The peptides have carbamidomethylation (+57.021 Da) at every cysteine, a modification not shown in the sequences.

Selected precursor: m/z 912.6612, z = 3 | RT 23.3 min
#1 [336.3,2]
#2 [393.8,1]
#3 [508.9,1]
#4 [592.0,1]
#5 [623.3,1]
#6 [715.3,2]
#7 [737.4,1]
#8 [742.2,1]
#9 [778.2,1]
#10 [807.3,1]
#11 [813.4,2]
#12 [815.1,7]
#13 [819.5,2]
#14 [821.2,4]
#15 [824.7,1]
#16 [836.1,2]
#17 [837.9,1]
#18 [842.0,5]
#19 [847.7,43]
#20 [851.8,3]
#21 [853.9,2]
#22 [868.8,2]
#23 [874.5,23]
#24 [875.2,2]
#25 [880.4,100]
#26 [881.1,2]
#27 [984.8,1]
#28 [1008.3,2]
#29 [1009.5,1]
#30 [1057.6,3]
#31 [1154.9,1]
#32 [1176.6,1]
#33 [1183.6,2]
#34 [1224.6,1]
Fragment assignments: y5++ at 336.3, y16++ at 1057.6, y21+++ at 875.2, b14-H2O++ at 851.8, parent-H3PO4+++ at 880.4
ID: IADEGHPRNS[Phospho]NS[Phospho]DS[Phospho]DDDERPNR [high, 85%]
Modifications: phosphorylation on S10, phosphorylation on S12 and phosphorylation on S14 | Molecular formula: C96H153N36O52P3 | Calculated mass: 2734.9647 Da | Precursor error: -1.1 ppm | Bonds covered: 3 of 21 | Organism: Mus musculus | Observed mass: 2734.962 Da | Order taken from the database: A2-H6, P7-D17, E18-R22

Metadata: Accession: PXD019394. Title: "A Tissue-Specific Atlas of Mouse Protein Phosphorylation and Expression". Biological source: Mus musculus. The sample: run type: fraction series; material: testis; extract: phosphopeptides, SCX-IMAC enrichment; fraction: 12. The proteins had been digested by trypsin. For these measurements the instrument was LTQ Orbitrap and fragmentation was done by CID. Fragment masses are of low resolution, good to about 0.5 m/z.